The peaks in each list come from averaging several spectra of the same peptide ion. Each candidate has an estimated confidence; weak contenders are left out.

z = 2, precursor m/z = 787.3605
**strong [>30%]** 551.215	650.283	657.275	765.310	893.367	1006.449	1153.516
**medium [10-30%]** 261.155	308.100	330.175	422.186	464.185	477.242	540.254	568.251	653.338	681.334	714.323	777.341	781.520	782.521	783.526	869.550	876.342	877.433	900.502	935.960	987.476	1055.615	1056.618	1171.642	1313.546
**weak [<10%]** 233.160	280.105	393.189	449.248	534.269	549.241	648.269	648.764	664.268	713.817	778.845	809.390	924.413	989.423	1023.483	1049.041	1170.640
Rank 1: FLC(+57.02)FLQDVSC(+57.02)ER
How sure: 99%
Calculated mass: 1572.7065 Da; Cleavages seen: 9 of 11; Stretches of unproven order: C10-R12
Interpreted peaks:
m/z 233.160: a2
m/z 261.155: b2
m/z 280.105: internal C(+57.02)F-CO
m/z 308.100: internal C(+57.02)F
m/z 393.189: a3
m/z 464.185: y3
m/z 534.269: internal LC(+57.02)FL
m/z 540.254: a4
m/z 549.241: internal C(+57.02)FLQ
m/z 551.215: y4
m/z 568.251: b4
m/z 648.269: y10-H2O(2+)
m/z 648.764: y10-NH3(2+)
m/z 650.283: y5
m/z 653.338: a5
m/z 657.275: y10(2+)
m/z 681.334: b5
m/z 713.817: y11(2+)
m/z 714.323: y11(2+) isotope
m/z 765.310: y6
m/z 809.390: b6
m/z 876.342: y7-NH3
m/z 893.367: y7
m/z 924.413: b7
m/z 989.423: y8-NH3
m/z 1006.449: y8
m/z 1023.483: b8
m/z 1153.516: y9
m/z 1313.546: y10

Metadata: Sample organism: Zea mays. Fragmentation | CID.